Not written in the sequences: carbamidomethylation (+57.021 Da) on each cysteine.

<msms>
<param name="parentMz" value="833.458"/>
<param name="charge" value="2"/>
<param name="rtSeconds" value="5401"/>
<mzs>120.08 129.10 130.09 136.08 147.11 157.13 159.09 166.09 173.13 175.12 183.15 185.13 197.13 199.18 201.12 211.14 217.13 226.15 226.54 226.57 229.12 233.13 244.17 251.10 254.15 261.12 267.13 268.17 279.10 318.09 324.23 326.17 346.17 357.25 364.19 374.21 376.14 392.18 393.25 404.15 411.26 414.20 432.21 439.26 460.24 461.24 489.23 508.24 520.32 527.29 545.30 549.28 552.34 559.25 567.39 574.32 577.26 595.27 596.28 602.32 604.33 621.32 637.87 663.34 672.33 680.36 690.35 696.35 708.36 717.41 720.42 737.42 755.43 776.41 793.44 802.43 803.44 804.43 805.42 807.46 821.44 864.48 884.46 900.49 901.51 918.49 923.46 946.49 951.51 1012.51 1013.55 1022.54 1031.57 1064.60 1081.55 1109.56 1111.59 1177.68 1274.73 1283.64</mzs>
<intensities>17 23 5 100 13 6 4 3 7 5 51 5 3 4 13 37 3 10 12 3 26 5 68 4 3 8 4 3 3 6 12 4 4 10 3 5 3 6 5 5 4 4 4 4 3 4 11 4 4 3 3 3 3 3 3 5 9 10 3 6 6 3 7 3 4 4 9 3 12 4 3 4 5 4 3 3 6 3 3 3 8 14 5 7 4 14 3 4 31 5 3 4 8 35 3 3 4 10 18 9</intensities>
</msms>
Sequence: IDYPILSGSSLYIPK
Confidence in the match: confident
PTMs: none | Molecular formula: C79H124N16O23 | Calculated monoisotopic mass: 1664.9025 Da | Share of listed intensity explained: 64% | Cleavages seen: 11 of 14 | From protein: Periplasmic protein involved in polysaccharide export (Ferpe_0100, H9U9R9) | Residues: 241-255 | Species: Fervidobacterium pennivorans | Neutral mass: 1664.901 Da | Order not fixed by the main ion series: I1-D2, S10-Y12
Annotated peaks: y1 = 147.11; y2 = 244.17; y3 = 357.25; y6 = 720.42; y7 = 807.46; y8 = 864.48; y9 = 951.51; y10 = 1064.60; y11 = 1177.68; y12 = 1274.73; y12(2+) = 637.87; b2 = 229.12; b3 = 392.18; b4 = 489.23; b5 = 602.32; b7 = 802.43; b9 = 946.49; y1-H2O = 129.10; y1-NH3 = 130.09; y2-H2O = 226.15; a2 = 201.12; a3 = 364.19; a4 = 461.24; a5 = 574.32; a9 = 918.49; int(PI-CO) = 183.15; int(PI) = 211.14; int(YP-CO) = 233.13; int(DY-CO) = 251.10; int(YP) = 261.12; int(DY) = 279.10; int(PIL) = 324.23; int(YPI) = 374.21; imm. Y = 136.08

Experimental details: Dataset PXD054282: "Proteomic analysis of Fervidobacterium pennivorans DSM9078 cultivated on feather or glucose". The sample material stems from Fervidobacterium pennivorans DSM 9078. Conditions of this sample: strain: DSM 9078; genome: CP003260. Protein cleavage by trypsin. The instrument in this experiment was Orbitrap Exploris 480.